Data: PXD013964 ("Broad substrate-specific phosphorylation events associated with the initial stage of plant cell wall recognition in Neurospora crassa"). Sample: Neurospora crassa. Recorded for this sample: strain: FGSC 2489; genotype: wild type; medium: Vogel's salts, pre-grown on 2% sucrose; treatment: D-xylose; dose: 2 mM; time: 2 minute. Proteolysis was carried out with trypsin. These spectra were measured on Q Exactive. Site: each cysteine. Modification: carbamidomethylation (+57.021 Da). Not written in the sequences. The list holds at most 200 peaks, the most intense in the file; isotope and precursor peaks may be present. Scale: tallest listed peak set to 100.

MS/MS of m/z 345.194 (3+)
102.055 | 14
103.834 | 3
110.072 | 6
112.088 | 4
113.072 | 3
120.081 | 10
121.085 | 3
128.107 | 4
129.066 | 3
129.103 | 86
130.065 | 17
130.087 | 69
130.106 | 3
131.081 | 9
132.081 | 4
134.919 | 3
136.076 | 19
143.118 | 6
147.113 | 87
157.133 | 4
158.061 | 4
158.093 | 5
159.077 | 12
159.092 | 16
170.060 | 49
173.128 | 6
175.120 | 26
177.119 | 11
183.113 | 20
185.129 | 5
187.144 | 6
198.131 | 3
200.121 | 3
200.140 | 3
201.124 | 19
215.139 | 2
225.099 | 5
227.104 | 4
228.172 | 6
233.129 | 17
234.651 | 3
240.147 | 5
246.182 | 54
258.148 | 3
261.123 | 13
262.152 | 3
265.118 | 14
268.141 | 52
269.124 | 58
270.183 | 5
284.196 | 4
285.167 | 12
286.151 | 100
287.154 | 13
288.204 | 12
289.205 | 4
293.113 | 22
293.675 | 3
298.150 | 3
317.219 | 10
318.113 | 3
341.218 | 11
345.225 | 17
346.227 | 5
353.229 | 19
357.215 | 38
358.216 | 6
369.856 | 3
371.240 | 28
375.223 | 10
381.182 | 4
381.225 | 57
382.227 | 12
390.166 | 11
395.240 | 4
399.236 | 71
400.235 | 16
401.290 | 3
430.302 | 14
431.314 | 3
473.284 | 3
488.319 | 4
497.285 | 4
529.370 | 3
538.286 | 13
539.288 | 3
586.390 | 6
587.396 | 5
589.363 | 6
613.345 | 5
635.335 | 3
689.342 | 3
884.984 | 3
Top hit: ERIPYEVK (prob. 0.99)
Chemical formula: C47H76N12O14
Calculated mass: 1032.5604 Da
Bonds covered: 6 of 7
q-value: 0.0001
Protein match: Orotidine 5'-phosphate decarboxylase (pyr-4, P05035)
Position in protein: 156-163
Taxon: Neurospora crassa
Order not shown by the fragments: E1-R2
Peak labels:
a1	102.055
immonium R-NH3	112.088
y1-H2O	129.103
y1-NH3	130.087
y1-H2O iso1	130.106
immonium Y	136.076
y1	147.113
b3^2	200.121
y2-H2O	228.172
internal PY-CO	233.129
y2	246.182
internal PY	261.123
internal YE-CO	265.118
b2-H2O	268.141
b2-NH3	269.124
b2	286.151
b2 iso1	287.154
internal YE	293.113
y3-H2O	357.215
y3-H2O iso1	358.216
a3	371.240
y3	375.223
b3-H2O	381.225
b3-H2O iso1	382.227
internal PYE	390.166
b3	399.236
y4	538.286
y4 iso1	539.288
y5	635.335